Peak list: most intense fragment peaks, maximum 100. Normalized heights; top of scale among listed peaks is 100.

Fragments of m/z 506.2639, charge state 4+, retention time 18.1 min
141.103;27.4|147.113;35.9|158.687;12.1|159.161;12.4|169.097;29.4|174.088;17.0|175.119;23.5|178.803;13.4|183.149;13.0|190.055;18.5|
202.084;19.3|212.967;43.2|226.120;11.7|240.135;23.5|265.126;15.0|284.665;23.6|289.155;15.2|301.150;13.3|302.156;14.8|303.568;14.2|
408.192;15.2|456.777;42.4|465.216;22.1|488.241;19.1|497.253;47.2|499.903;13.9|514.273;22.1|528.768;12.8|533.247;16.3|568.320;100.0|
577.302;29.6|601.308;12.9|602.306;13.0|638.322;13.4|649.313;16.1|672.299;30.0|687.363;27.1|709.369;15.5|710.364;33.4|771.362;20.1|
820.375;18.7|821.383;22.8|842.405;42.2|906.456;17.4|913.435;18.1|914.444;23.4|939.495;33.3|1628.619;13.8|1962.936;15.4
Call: AQHAGPSPTVHPIQSPQNR [good]
Mods: none | Molecular formula: C86H136N30O27 | Calculated mass: 2021.0191 Da | Precursor mass error: +3.6 ppm | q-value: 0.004 | Protein's organism: Bos taurus | Measured neutral mass: 2021.026 Da
Peaks accounted for: 175.119 y1, 514.273 y4, 601.308 y5, 939.495 y8, 687.363 y12 2+, 408.192 b4, 465.216 b5, 649.313 b7, 497.253 y4-NH3, 638.322 b13-H2O 2+, 226.120 internal AGP

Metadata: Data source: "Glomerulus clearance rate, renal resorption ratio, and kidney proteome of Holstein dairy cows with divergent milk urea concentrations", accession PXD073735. Sample from Bos taurus. The digest was prepared with trypsin. Analysis was carried out on Q Exactive HF.